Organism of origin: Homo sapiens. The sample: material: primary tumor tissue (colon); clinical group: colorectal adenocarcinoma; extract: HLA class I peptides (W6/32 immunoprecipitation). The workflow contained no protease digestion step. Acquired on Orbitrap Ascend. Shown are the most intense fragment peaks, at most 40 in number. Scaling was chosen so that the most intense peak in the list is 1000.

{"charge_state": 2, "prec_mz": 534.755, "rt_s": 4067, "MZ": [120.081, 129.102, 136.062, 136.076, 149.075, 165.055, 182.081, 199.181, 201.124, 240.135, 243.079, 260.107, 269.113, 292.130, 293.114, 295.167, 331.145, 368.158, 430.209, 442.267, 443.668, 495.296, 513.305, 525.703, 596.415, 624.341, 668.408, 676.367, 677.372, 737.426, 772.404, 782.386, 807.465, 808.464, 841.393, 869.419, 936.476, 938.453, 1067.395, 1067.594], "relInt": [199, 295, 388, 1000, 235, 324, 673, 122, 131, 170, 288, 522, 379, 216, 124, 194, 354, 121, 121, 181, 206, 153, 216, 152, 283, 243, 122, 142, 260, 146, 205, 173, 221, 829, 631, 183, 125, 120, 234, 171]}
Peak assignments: 182.081 y1 | 269.113 y2 | 368.158 b3 | 782.386 b7-H2O | 869.419 b8-H2O | 120.081 imm. F | 136.076 imm. Y
Ranked matches:
1) ETHLFTASY (fairly high)
PTMs: none
Formula: C49H69N11O16
Calculated mass: 1067.4924 Da
Bond coverage: 3 of 8
From protein: Leucine-rich repeat and WD repeat-containing protein 1 (LRWD1, Q9UFC0)
Position in protein: 405-413
Precursor neutral mass: 1067.495 Da
Stretches of unproven order: E1-H3, L4-A7